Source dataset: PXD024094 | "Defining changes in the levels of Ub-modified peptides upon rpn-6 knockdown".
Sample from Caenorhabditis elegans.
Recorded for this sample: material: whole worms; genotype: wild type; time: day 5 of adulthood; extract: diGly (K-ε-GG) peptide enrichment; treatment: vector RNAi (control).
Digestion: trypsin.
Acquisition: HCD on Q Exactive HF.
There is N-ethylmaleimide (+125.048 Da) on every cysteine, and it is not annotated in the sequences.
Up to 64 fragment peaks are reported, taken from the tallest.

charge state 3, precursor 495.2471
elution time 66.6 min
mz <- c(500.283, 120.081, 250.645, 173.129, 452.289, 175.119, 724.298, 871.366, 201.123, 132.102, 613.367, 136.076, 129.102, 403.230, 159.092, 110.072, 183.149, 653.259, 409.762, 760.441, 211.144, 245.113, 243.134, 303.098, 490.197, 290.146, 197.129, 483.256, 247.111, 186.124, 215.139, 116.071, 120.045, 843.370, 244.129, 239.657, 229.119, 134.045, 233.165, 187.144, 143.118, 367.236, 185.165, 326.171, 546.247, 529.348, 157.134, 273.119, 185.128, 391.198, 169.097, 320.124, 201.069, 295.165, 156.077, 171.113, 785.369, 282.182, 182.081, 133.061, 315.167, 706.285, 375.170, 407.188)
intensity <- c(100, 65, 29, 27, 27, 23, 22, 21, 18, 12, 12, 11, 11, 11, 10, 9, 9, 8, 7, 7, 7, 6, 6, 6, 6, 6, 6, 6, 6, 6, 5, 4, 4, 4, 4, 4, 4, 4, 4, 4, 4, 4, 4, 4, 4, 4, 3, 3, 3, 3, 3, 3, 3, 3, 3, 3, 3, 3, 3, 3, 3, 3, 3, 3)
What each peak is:
y1: 175.119
y2: 290.146
y3: 403.230
y4: 500.283
y4 2+: 250.645
y5: 613.367
y6: 760.441
b2: 244.129
b3: 375.170
b4: 490.197
b5: 653.259
b6: 724.298
b7: 871.366
y2-NH3: 273.119
y4-NH3: 483.256
b6-H2O: 706.285
a7: 843.370
int. LP-CO: 183.149
int. ID-CO: 201.123
int. LP: 211.144
int. ID: 229.119
int. PID: 326.171
Imm-F: 120.081
Imm-Y: 136.076
Possible sequences: {"KDMDYAFLPIDR": "99%"}
PTMs: none | Theoretical neutral mass: 1482.7177 Da | Error: +1.2 ppm | Bond coverage: 10 of 11 | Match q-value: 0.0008 | From protein: Vitellogenin-2 (vit-2, P05690) | Location: 777-788 | Precursor neutral mass: 1482.719 Da